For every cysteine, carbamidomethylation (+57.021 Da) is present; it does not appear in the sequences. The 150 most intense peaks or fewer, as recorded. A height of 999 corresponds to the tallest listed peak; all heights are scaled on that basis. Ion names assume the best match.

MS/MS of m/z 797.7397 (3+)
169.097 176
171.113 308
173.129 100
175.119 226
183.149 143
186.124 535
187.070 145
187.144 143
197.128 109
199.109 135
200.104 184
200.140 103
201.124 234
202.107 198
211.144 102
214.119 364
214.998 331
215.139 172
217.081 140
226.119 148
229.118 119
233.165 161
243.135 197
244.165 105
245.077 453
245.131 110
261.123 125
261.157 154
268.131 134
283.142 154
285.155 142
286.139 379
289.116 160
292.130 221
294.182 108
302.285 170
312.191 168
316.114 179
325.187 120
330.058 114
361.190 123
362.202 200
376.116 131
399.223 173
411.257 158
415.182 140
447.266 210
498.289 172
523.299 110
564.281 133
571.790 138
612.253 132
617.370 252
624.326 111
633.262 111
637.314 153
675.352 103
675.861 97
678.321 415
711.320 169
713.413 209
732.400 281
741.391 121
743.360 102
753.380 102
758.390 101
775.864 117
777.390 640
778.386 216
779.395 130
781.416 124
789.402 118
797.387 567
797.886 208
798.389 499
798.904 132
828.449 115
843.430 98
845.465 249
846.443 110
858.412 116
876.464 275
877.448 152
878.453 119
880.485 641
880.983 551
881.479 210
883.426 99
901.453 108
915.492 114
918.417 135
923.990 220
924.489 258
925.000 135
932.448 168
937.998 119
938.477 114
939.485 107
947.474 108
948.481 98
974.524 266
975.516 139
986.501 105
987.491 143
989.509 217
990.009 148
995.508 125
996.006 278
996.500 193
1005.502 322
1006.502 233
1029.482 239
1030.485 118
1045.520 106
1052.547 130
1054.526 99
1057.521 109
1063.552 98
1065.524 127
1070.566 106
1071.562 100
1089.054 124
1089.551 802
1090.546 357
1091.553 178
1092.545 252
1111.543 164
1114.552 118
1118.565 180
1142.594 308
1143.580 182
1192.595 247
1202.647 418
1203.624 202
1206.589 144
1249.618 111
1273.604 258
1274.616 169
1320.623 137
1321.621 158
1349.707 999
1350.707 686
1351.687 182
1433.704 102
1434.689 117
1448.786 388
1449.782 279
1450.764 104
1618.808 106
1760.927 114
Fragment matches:
| m/z | ion |
|---|---|
| 261.157 | y2 |
| 362.202 | y3 |
| 564.281 | y5 |
| 678.321 | y6 |
| 777.390 | y7 |
| 876.464 | y8 |
| 1005.502 | y9 |
| 1118.565 | y10 |
| 1249.618 | y11 |
| 937.998 | y17 2+ |
| 995.508 | y18 2+ |
| 289.116 | b3 |
| 1029.482 | b10 |
| 1142.594 | b11 |
| 571.790 | b11 2+ |
| 1273.604 | b12 |
| 637.314 | b12 2+ |
| 758.390 | b14 2+ |
| 987.491 | y9-H2O |
| 986.501 | y18-H2O 2+ |
| 1143.580 | y21-H2O 2+ |
| 883.426 | b9-NH3 |
| 1057.521 | b20-NH3 2+ |
| 1114.552 | b21-NH3 2+ |
| 261.123 | a3 |
| 286.139 | internal IDG |
| 778.386 | y7 isotope |
| 779.395 | y7 2nd isotope |
| 996.006 | y18 2+ isotope |
| 996.500 | y18 2+ 2nd isotope |
| 1006.502 | y9 isotope |
| 1030.485 | b10 isotope |
| 1274.616 | b12 isotope |
Candidates:
1. SSNIDGARVELMLEVVNMATNK - 99%
Mods: none | Elemental formula: C99H171N29O35S2 | Mass error: +1.6 ppm | Matched intensity: 22% | Organism: Ectocarpus siliculosus | Precursor neutral mass: 2390.197 Da | Order not shown by the fragments: S1-N3, G6-E10, M18-A19, N21-K22
Further peaks fit a co-eluting peptide: NVAQVLM(+15.99)AIIDNPENLDYRGK [z=3] - b2 214.119, b3 285.155, y4 523.299, y9 1091.553, y11 1320.623, y12 1433.704

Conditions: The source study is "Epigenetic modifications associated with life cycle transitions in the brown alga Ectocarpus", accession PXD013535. In terms of species, the sample is from Ectocarpus siliculosus. Sample details: strain: Ec32; material: histones from isolated nuclei; extract: acid-extracted histones, SDS-PAGE gel band, protease digest. Proteins were proteolysed with trypsin. Fragmentation: HCD; instrument: Q Exactive HF-X.